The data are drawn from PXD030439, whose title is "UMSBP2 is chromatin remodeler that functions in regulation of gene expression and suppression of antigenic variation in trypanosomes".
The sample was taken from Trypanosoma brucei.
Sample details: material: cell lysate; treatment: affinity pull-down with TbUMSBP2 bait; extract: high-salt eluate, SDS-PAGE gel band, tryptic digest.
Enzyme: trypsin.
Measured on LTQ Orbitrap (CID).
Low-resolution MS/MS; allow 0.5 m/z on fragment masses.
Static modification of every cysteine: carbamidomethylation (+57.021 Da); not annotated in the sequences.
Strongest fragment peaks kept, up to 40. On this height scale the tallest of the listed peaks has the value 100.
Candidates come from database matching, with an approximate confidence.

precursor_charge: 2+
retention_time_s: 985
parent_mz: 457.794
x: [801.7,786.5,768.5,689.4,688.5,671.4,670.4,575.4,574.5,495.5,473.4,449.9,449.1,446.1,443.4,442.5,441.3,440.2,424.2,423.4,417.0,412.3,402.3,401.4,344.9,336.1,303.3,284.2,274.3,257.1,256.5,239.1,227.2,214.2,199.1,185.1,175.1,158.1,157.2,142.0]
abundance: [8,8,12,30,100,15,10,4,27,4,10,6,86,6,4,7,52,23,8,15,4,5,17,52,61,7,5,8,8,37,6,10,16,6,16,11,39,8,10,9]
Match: ILNTAVRK, probability 99%
Calculated mass: 913.5709 Da
Intensity explained: 61%
Bond coverage: 7 of 7
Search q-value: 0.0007
Protein: Aminopeptidase, putative (Tb10.61.1870, Q387N9)
Precursor neutral mass: 913.573 Da
Order not shown by the fragments: none
Ion assignments: y6 = 688.5; prec-H2O++ = 449.1; y6++ = 344.9; y7++ = 401.4; y6 isotope = 689.4; y5 = 574.5; y3 = 402.3; b2 = 227.2; a2 = 199.1; y6-NH3 = 671.4; b7 = 768.5; y6-H2O = 670.4; y4 = 473.4; y7 = 801.7; y2 = 303.3; y5 isotope = 575.4; b5-H2O = 495.5